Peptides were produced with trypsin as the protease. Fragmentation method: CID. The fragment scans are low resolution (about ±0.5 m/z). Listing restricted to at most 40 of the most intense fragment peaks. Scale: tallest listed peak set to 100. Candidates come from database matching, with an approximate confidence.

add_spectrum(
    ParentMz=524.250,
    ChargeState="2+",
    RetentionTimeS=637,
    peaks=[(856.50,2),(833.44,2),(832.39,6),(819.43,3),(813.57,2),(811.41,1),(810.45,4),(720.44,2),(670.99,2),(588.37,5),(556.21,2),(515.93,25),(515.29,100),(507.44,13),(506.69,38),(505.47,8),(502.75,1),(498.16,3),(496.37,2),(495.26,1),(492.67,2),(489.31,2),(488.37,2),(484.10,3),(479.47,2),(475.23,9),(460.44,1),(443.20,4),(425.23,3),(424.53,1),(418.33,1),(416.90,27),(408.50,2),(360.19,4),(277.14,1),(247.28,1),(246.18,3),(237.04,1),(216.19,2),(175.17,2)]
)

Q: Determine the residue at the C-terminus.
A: R, arginine.

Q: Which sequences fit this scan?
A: QSPM[+15.9949]LDNAR (confidence 99%)

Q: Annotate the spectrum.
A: 175.17: y1+, 246.18: y2+, 360.19: y3+, 416.90: y7++, 443.20: b4-NH3+, 475.23: y4+, 515.29: prec-H2O++, 556.21: b5-NH3+, 588.37: y5+, 832.39: y7+, 833.44: y7+ M+1

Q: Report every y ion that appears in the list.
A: y1, y2, y3, y4, y5 and y7.

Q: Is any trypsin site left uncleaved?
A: Zero missed sites.

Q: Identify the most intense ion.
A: The identity of the m/z 515.29 peak is prec-H2O++: the whole peptide after loss of water.